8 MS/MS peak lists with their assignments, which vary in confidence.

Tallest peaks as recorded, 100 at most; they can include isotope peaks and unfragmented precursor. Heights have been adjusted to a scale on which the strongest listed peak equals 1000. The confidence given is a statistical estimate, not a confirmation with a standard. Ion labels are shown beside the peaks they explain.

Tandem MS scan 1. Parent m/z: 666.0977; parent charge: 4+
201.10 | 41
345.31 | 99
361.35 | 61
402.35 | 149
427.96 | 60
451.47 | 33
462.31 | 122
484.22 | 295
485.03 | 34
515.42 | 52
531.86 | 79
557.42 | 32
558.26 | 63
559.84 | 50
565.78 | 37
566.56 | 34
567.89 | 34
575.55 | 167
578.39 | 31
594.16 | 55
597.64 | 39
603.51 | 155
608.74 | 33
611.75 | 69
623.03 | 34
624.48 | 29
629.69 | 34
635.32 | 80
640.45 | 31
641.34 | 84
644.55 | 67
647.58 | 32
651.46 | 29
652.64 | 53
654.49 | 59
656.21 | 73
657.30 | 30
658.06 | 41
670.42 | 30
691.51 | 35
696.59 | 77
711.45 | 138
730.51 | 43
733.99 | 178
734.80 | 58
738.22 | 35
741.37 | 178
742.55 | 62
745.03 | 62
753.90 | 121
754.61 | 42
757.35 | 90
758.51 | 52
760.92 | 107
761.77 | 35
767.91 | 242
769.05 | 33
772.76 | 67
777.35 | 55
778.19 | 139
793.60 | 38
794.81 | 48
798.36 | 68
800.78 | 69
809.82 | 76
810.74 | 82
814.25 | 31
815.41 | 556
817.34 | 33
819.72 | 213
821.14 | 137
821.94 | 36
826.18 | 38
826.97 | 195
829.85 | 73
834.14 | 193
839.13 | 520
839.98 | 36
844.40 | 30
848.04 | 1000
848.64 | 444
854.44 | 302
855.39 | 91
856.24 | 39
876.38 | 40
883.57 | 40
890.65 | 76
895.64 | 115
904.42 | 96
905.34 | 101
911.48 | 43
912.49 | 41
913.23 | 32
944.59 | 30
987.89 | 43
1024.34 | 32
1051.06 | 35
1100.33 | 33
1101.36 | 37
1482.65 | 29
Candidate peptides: none found

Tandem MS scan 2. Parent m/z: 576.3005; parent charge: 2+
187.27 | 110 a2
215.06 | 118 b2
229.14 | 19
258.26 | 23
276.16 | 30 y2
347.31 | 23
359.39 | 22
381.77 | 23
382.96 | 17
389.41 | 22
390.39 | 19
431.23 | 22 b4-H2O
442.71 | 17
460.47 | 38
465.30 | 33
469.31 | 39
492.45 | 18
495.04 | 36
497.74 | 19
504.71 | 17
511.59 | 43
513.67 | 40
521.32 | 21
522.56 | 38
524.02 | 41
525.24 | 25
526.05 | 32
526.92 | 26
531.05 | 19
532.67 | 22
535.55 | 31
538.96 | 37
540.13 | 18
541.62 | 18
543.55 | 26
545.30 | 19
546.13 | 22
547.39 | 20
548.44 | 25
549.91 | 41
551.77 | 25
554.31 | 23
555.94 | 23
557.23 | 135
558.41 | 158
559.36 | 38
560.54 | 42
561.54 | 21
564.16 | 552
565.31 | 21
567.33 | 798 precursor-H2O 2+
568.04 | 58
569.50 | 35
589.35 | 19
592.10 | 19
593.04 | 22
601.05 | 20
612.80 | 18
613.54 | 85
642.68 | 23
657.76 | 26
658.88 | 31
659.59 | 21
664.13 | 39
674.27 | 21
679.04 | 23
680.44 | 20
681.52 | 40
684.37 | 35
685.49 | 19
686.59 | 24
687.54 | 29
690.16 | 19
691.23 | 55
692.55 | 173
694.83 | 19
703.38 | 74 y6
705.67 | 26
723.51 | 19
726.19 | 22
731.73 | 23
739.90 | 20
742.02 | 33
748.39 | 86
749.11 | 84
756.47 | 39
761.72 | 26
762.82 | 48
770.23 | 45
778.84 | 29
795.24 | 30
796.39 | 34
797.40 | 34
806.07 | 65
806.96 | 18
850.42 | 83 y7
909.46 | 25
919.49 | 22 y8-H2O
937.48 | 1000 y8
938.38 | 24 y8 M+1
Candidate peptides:
- TLSFNEAIEK, firm

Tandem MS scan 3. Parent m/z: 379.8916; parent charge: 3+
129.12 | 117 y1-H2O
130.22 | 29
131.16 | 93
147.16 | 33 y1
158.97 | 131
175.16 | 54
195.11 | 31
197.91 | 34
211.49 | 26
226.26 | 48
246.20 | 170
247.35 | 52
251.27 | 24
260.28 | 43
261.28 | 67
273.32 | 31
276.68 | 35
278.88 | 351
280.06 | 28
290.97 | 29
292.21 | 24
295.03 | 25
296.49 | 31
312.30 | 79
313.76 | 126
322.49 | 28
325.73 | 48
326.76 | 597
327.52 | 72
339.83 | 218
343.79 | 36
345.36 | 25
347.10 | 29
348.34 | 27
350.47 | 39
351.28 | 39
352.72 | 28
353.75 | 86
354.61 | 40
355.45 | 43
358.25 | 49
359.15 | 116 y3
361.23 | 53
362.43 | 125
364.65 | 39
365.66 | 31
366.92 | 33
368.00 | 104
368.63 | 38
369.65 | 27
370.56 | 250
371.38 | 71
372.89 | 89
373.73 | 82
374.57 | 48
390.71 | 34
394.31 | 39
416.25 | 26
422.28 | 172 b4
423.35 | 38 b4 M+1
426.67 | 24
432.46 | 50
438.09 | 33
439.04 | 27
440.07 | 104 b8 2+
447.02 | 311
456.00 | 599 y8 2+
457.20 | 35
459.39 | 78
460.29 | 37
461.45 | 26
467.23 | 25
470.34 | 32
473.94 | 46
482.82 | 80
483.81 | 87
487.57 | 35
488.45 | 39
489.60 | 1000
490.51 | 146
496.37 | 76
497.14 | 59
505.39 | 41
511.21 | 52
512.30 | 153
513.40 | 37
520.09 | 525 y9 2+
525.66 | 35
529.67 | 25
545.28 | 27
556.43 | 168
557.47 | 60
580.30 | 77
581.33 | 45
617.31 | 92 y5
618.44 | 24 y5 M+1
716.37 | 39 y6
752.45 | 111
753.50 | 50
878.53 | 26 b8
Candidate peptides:
- VKGHVEEVLK, good

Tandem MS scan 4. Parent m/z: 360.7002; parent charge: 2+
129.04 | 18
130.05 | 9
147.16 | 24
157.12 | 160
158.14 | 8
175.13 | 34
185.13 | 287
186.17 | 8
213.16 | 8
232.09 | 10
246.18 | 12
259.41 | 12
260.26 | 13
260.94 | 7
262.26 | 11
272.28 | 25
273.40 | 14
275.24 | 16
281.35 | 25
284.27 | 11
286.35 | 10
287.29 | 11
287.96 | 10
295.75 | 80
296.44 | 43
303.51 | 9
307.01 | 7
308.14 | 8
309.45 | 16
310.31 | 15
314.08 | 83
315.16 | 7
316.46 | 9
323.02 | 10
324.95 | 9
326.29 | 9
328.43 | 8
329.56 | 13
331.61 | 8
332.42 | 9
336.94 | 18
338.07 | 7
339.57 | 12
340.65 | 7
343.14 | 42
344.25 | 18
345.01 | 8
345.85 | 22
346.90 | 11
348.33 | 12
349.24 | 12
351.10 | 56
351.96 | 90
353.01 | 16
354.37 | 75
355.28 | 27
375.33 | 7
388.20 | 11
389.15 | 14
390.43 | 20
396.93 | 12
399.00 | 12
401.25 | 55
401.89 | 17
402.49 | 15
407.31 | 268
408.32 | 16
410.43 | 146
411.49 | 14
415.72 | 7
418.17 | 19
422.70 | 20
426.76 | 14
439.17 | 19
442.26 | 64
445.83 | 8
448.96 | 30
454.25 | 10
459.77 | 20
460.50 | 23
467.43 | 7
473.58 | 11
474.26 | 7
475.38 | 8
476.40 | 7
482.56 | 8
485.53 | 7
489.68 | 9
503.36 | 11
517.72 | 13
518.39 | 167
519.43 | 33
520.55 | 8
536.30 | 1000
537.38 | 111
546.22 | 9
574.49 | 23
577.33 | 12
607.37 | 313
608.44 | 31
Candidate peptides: none found

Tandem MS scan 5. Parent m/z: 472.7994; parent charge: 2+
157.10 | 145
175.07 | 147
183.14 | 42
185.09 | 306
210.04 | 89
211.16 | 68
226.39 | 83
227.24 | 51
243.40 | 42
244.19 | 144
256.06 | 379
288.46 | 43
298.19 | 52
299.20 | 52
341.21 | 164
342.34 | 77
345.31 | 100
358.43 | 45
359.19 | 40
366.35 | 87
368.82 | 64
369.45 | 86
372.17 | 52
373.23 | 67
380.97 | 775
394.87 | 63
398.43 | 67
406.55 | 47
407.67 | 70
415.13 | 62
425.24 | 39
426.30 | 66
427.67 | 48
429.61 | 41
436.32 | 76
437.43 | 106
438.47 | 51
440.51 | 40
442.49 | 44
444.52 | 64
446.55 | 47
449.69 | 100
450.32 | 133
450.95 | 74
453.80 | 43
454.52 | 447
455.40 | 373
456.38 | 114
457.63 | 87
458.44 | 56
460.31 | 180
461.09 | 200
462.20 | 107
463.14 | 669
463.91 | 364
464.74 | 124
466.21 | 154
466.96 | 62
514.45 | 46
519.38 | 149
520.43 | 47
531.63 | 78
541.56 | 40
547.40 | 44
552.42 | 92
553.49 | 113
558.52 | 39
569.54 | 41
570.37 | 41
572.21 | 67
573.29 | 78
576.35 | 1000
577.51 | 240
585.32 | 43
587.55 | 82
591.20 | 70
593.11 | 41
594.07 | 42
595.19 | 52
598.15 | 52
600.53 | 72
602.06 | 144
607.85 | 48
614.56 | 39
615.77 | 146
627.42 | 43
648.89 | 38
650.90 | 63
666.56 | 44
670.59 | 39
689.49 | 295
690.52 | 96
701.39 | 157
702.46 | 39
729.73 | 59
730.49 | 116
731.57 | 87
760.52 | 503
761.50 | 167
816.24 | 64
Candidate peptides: unidentified

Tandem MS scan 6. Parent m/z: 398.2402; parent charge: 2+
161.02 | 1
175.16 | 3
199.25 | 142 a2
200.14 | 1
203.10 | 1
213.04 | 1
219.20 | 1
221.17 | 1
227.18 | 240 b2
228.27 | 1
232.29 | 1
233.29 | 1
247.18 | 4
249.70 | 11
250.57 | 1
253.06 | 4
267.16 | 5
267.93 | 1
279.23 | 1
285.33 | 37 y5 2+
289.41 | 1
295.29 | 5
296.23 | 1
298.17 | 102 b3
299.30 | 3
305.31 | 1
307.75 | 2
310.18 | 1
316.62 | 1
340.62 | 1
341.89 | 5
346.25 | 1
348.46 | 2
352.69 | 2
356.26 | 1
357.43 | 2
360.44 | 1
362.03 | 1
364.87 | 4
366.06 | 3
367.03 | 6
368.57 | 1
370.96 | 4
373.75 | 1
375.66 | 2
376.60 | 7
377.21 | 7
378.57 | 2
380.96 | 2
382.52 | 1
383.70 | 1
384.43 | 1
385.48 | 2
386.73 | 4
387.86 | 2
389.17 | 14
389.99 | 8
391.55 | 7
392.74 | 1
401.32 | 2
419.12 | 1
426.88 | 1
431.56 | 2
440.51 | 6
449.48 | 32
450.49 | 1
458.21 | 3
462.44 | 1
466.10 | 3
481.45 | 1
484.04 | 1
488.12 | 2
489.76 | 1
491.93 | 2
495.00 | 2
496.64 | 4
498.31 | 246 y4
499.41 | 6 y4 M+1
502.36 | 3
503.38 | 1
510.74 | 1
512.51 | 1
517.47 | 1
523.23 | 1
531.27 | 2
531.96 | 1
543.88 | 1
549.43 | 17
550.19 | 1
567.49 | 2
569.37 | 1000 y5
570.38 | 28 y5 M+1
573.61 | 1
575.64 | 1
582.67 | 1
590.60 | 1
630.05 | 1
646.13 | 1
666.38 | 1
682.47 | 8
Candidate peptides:
- IIAPPER, fair

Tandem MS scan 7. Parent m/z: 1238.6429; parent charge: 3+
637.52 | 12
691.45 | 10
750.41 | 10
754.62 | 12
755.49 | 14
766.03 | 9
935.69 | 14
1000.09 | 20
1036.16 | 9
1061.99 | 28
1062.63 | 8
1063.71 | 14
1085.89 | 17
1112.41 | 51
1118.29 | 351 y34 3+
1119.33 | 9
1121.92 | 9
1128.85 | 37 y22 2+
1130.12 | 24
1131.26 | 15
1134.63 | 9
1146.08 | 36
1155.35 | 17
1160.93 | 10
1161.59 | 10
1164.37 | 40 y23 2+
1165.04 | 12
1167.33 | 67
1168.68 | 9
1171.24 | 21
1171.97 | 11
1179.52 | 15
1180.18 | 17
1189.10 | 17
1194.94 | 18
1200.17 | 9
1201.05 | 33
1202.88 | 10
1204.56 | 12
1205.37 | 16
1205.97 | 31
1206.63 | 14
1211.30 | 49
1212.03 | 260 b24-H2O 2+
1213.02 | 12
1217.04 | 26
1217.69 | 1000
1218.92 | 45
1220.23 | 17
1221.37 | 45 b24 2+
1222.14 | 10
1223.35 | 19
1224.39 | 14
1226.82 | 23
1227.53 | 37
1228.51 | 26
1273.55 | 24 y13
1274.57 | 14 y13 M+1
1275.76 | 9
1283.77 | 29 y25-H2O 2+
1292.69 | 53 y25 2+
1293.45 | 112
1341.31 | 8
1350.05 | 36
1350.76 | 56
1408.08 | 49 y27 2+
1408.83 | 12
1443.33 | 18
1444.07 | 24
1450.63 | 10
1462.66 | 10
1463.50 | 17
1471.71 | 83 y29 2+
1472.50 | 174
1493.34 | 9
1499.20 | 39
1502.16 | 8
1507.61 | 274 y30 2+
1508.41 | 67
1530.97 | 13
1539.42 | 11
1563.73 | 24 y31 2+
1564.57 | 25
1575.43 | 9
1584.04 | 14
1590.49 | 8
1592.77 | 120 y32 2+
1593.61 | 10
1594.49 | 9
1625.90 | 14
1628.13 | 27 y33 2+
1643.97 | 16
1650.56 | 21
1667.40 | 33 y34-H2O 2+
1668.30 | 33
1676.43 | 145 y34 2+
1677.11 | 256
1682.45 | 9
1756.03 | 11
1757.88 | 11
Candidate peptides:
- NTM(+15.99)PAGIAGADDEKASGIELIITRPLGGAQLTANFGK, firm

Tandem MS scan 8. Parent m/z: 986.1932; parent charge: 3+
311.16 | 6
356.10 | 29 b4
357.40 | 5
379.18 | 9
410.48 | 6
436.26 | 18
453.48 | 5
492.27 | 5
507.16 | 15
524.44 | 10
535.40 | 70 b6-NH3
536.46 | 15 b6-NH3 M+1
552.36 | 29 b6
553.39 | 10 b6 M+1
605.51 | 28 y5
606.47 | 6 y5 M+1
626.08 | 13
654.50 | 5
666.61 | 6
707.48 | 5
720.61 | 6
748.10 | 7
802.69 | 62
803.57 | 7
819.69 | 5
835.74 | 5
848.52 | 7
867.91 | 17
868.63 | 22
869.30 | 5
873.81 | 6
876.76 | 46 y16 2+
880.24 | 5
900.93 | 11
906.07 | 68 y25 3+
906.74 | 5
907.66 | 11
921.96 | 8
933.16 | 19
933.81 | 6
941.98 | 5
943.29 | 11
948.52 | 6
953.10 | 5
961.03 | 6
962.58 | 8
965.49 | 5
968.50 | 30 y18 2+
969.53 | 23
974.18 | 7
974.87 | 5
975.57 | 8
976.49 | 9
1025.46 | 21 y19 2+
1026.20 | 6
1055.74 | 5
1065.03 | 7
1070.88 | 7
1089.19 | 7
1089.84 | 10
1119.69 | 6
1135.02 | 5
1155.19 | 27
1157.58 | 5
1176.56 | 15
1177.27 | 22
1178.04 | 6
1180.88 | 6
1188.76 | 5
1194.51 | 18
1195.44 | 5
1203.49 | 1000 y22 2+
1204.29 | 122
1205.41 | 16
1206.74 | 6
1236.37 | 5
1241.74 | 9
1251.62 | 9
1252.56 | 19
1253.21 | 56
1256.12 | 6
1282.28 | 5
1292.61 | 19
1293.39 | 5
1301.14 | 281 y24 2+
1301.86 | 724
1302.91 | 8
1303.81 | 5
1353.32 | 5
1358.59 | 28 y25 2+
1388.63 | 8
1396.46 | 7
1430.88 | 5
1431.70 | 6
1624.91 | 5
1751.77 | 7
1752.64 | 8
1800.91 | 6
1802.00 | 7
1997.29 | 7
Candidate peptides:
- LGANPVPMQIAIGAEEDFKGVVDLITMK, good

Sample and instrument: The study's record names Bathymodiolus thermophilus and Bathymodiolus azoricus. The peptides result from digestion with trypsin. Expect fragment mass errors of up to 0.5 m/z.